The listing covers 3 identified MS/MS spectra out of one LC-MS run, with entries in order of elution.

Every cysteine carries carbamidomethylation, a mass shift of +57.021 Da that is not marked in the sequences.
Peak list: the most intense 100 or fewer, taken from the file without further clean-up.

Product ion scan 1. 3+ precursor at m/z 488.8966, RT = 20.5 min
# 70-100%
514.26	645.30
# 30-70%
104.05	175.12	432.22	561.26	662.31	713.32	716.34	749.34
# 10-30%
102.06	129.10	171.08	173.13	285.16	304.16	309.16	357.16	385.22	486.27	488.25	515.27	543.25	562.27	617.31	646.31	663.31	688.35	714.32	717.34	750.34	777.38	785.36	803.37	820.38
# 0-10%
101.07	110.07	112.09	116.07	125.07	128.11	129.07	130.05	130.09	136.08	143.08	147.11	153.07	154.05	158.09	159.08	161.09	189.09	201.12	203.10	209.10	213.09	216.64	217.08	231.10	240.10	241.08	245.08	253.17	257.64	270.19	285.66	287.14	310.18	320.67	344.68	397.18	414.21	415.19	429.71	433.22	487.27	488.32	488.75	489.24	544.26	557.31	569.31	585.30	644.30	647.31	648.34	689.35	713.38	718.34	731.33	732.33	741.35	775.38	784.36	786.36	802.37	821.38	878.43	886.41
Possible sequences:
#1 IRDEMASTEQER	almost certain, 99%
Modified residues: none
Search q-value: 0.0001
Annotated peaks: b4 (514.26), b5 (645.30), y4 (561.26), y6 (749.34), y3 (432.22), y5 (662.31), b6 (716.34), y1 (175.12), imm. M (104.05), a6 (688.35), b5 M+1 (646.31), b4 M+1 (515.27), b7-H2O (785.36), imm. E (102.06), y6 M+1 (750.34), a4 (486.27), y5 M+1 (663.31), a5 (617.31), y4-H2O (543.25), y2 (304.16), y7 (820.38), b6 M+1 (717.34), y4 M+1 (562.27), b3 (385.22), internal ST-H2O (171.08), b7 (803.37), y3-NH3 (415.19), a6 M+1 (689.35), y3 M+1 (433.22), b2-NH3 (253.17), y1-NH3 (158.09), imm. Q (101.07), a7 (775.38), b7-H2O M+1 (786.36), internal TE (231.10), b5 M+2 (647.31), y6-H2O (731.33), internal ST (189.09), internal TE-CO (203.10), y7 M+1 (821.38), y7-H2O (802.37), y3-H2O (414.21), internal ST-CO (161.09), b8-H2O (886.41), b2 (270.19), internal TE-H2O (213.09), imm. R-NH3 (112.09), internal DE-CO (217.08), y5-H2O (644.30), internal AS (159.08), b4++ (257.64), y6-H2O M+1 (732.33), b6 M+2 (718.34), y2-NH3 (287.14), internal DE (245.08), y4-H2O M+1 (544.26), a4 M+1 (487.27)

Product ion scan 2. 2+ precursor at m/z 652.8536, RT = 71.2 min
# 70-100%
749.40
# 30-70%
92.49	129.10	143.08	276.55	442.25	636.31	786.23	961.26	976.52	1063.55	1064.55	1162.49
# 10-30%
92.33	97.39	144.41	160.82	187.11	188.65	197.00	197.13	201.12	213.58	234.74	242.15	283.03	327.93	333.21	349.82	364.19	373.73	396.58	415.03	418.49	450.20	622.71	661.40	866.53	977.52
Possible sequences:
#1 AAVSGGIITAMGTR	highly likely, 90%
Modified residues: none
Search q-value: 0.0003
Annotated peaks: y7 (749.40), y6 (636.31), y11 (1063.55), y11 M+1 (1064.55), b2 (143.08), y10 (976.52), y10 M+1 (977.52), b3 (242.15)

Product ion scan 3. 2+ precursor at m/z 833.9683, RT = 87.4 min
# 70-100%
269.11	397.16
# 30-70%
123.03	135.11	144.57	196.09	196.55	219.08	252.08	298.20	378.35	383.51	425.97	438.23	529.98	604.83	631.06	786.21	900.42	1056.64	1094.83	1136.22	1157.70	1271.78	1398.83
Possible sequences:
#1 MHQLTATATIPTILR	highly likely, 90%
Modified residues: none
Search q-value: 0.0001
Annotated peaks: b2 (269.11), b3 (397.16), y10 (1056.64), y13 (1398.83), y11 (1157.70)

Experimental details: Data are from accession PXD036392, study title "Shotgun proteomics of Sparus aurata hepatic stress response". The sample was prepared from Sparus aurata. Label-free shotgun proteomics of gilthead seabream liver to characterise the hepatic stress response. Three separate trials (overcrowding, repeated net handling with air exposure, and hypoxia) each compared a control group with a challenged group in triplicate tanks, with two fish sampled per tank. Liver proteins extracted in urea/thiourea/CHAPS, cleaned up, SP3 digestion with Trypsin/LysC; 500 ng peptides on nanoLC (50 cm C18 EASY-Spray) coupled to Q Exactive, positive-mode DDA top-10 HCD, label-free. Conditions of this sample: material: liver; trial: net handling; time: 45 days. Digestion protease: trypsin. MS instrument: Q Exactive.